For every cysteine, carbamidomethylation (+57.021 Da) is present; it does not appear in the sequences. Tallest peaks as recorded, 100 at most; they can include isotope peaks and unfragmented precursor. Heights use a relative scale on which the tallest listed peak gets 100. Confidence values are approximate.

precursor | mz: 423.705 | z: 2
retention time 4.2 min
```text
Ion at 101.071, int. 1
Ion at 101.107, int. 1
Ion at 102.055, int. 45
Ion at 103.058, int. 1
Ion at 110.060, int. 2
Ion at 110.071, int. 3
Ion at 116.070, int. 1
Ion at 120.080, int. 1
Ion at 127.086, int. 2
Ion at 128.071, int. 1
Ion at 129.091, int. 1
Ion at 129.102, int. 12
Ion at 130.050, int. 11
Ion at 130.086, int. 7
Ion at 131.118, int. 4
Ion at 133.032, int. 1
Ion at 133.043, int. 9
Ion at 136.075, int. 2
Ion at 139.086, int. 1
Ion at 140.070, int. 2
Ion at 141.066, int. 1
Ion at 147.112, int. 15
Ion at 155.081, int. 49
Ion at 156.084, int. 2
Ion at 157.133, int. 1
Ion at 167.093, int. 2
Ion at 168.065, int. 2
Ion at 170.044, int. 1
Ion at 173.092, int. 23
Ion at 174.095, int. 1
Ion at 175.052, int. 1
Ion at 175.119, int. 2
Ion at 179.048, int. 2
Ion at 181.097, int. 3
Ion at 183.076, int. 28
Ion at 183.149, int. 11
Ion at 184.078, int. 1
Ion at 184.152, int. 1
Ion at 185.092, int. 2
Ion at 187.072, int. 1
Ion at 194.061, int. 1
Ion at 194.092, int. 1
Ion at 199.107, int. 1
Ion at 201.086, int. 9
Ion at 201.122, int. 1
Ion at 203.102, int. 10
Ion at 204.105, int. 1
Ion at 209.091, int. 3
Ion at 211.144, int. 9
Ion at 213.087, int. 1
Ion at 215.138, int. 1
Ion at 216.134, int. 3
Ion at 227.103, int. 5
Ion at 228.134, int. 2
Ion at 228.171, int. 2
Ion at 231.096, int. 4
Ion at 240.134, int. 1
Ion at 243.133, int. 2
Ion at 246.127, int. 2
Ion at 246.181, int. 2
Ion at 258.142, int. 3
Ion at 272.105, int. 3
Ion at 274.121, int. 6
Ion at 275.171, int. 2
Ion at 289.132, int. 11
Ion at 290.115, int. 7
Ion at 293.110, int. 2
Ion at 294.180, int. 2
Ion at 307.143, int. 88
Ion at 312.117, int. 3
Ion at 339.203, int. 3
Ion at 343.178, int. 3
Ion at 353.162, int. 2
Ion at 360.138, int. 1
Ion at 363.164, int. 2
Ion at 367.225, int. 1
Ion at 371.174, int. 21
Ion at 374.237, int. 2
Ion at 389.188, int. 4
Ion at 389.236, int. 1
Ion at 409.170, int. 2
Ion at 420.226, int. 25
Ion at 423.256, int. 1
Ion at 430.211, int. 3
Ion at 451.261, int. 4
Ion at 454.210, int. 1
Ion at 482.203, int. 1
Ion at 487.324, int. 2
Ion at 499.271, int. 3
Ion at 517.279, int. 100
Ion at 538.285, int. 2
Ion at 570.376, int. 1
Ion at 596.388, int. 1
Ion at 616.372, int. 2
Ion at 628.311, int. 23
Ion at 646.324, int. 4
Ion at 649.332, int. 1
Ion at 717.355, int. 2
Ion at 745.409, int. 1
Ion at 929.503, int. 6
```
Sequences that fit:
1. EAEPLCK (confidence 99%)
Formula: C35H59N9O13S
Theoretical neutral mass: 845.3953 Da
Cleavages seen: 6 of 6
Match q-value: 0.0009
Precursor neutral mass: 845.395 Da
Order not fixed by the main ion series: none
Annotation: 101.11 imm(K) | 102.06 a1 | 103.06 a1 isotope | 129.10 y1-H2O | 130.09 y1-NH3 | 133.04 imm(C(cam)) | 147.11 y1 | 173.09 a2 | 174.10 a2 isotope | 183.08 b2-H2O | 183.15 int. PL-CO | 184.08 b2-H2O isotope | 184.15 int. PL-CO isotope | 199.11 int. EP-CO | 201.09 b2 | 209.09 int. EP-H2O | 211.14 int. PL | 227.10 int. EP | 246.13 int. LC-CO | 274.12 int. LC | 289.13 y2-H2O | 290.12 y2-NH3 | 307.14 y2 | 312.12 b3-H2O | 371.17 int. PLC | 409.17 b4-H2O | 420.23 y3 | 499.27 y4-H2O | 517.28 y4 | 628.31 y5-H2O | 646.32 y5 | 717.36 y6

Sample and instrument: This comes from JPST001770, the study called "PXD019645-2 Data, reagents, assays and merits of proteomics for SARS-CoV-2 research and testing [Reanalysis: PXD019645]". Digest: trypsin. Data were collected on Orbitrap Fusion Lumos.